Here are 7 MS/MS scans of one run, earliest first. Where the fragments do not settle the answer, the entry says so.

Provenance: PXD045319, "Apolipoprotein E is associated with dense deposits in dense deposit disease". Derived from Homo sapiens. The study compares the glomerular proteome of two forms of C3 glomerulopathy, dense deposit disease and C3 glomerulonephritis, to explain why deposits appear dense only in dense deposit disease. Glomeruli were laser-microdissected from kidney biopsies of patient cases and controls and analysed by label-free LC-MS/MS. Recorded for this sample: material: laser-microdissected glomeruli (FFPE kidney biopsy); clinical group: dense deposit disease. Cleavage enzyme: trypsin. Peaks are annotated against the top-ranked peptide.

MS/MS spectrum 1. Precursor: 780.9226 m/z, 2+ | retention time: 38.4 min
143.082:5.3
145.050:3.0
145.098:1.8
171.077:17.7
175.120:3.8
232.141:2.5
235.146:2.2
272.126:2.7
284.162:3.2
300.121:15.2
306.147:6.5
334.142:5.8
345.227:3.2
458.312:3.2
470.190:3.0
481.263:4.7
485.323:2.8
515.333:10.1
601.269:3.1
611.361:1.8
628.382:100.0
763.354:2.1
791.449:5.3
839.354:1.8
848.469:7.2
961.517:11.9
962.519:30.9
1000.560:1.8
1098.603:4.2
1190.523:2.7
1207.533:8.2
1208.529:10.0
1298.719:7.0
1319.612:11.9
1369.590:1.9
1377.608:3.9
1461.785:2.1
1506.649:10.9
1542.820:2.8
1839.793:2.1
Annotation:
175.120 y1 +R
345.227 y2 +K[Acetyl]
1098.603 y9
1298.719 y11 +SL
1461.785 y12 +Y
235.146 a2
Call: VYSLNDDLKPAK[Acetyl]R
Reliability: very low
Precursor neutral mass: 1559.831 Da

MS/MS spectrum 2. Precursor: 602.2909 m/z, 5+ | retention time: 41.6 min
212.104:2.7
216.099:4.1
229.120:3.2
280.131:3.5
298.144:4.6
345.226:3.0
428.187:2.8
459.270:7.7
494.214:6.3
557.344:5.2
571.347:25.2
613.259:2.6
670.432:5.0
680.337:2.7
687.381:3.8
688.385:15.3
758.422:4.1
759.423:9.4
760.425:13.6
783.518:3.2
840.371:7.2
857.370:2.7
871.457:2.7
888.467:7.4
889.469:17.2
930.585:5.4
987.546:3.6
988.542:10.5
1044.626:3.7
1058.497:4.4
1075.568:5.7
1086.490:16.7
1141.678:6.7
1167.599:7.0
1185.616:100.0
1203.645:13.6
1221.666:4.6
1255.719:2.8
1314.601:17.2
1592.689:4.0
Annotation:
557.344 y5
670.432 y6 +I
783.518 y7 +I
930.585 y8 +F
1044.626 y9 +N
1141.678 y10 +P
571.347 y10++
1255.719 y11 +N
494.214 b8++
1086.490 b9 +V
1314.601 b11 +VE
1592.689 b13 +YD
840.371 b7-H2O
1058.497 a9
Call: KEEYGHNEVVEYDC[Carbamidomethyl]NPNFIINGPK[Methyl]K
Reliability: very low
Precursor neutral mass: 3006.418 Da

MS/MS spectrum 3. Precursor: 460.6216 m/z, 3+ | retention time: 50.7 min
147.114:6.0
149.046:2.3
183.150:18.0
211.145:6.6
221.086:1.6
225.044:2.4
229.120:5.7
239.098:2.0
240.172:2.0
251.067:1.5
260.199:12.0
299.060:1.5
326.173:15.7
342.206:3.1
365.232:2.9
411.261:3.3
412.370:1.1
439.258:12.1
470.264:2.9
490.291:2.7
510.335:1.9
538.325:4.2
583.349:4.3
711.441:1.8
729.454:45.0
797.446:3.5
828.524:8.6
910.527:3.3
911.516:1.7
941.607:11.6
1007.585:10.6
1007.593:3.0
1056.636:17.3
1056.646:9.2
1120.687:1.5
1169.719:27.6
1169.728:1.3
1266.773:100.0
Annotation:
147.114 y1 +K
260.199 y2 +I
490.291 y4 +TE
729.454 y6 +PK[Methyl]
365.232 y6++
828.524 y7 +V
941.607 y8 +L
1056.636 y9 +D
1169.719 y10 +L
1266.773 y11 +P
211.145 b2 +IP
439.258 b4 +LD
711.441 y6-H2O
183.150 a2
411.261 a4
229.120 LD internal
240.172 PK[Methyl] internal
326.173 PLD internal
342.206 LDL internal
470.264 PK[Methyl]TE internal
538.325 PLDLV internal
583.349 PK[Methyl]TEI internal
Call: IPLDLVPK[Methyl]TEIK
Reliability: fairly high
Modifications: methylation on K8
Precursor neutral mass: 1378.843 Da

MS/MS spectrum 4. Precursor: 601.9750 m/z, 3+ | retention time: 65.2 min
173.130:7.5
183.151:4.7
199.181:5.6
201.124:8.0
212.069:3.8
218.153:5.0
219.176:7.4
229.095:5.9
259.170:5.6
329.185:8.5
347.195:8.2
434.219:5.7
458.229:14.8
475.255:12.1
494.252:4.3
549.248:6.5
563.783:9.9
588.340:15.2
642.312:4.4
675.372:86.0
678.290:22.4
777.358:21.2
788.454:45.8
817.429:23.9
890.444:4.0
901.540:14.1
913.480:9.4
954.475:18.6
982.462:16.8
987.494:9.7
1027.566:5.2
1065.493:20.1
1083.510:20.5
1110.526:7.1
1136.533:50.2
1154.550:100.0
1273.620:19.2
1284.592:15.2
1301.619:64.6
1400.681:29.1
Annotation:
434.219 y3 +MQR
549.248 y4 +D
678.290 y5 +E
777.358 y6 +V
890.444 y7 +L
987.494 y8 +P
494.252 y8++
817.429 b6
1027.566 b8 +PL
Call: [Delta:H(2)C(2)]-LKSWFEPLVEDMQR
Reliability: very low
Precursor neutral mass: 1802.903 Da

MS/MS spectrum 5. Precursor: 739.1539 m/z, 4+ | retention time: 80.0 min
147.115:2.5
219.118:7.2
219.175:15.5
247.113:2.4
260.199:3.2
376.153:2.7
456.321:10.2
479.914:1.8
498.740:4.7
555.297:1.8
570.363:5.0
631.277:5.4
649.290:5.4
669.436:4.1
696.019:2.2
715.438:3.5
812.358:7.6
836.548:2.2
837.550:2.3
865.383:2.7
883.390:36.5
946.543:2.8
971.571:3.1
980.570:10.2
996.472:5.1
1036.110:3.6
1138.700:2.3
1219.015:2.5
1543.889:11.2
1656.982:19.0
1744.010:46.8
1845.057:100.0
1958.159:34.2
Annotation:
147.115 y1 +K
260.199 y2 +I
456.321 y4 +PV
570.363 y5 +N
669.436 y6 +V
946.543 y8 +NY
715.438 y12++
1543.889 y13 +N
1656.982 y14 +L
1744.010 y15 +S
1845.057 y16 +T
1958.159 y17 +L
1036.110 y18++ +L
247.113 b2 +M[Oxidation]V
376.153 b3 +E
649.290 b6 +TTA
812.358 b7 +Y
883.390 b8 +A
996.472 b9 +L
631.277 b6-H2O
865.383 b8-H2O
219.118 a2
Call: M[Oxidation]VETTAYALLTSLNLK[Methyl]DINYVNPVIK
Reliability: medium
Lower-ranked matches: M[Oxidation]VETTAYALLTSLNLKD[Methyl]INYVNPVIK, very low
Precursor neutral mass: 2952.586 Da

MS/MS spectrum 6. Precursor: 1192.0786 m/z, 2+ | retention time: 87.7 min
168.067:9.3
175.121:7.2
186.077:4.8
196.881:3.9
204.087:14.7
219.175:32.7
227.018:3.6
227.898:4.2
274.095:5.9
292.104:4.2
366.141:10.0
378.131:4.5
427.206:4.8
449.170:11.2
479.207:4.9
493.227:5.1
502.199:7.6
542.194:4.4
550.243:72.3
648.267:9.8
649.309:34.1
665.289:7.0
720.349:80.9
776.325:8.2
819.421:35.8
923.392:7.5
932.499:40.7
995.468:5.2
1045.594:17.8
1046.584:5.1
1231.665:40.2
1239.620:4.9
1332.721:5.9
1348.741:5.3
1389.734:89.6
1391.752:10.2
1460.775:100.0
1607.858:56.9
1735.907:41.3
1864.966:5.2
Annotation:
175.121 y1 +R
493.227 y4 +SAC[Carbamidomethyl]
550.243 y5 +G
649.309 y6 +V
720.349 y7 +A
819.421 y8 +V
932.499 y9 +L
1045.594 y10 +L
1231.665 y11 +W
1332.721 y12 +T
1389.734 y13 +G
1460.775 y14 +A
1607.858 y15 +F
1735.907 y16 +Q
449.170 b4
648.267 b6 +AQ
776.325 b7 +Q
923.392 b8 +F
502.199 b5-H2O
378.131 N[Deamidated]FD internal
Call: AN[Deamidated]FDAQQFAGTWLLVAVGSAC[Carbamidomethyl]R
Reliability: high
Modifications: deamidation on N2 and carbamidomethylation on C21
Precursor neutral mass: 2382.143 Da

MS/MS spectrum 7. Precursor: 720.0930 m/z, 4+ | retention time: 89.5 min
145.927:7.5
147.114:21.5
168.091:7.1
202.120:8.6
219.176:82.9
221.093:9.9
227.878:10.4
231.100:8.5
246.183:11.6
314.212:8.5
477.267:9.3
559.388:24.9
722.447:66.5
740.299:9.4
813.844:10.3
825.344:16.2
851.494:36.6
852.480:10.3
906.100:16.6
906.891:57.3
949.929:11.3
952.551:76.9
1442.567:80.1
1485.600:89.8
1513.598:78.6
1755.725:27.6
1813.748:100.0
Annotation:
147.114 y1 +K
246.183 y2 +V
559.388 y5 +SLL
722.447 y6 +Y
851.494 y7 +E
952.551 y8 +T
221.093 b2 +YG
1442.567 b13
1513.598 b14 +A
1755.725 b16 +IE
1485.600 a14
231.100 TE internal
314.212 SLL internal
Call: YGGGFYSTQDTINAIEGLTEYSLLVK, carrying a calcium ion in place of two protons (+37.947 Da) at an undetermined site
Reliability: low
Precursor neutral mass: 2876.343 Da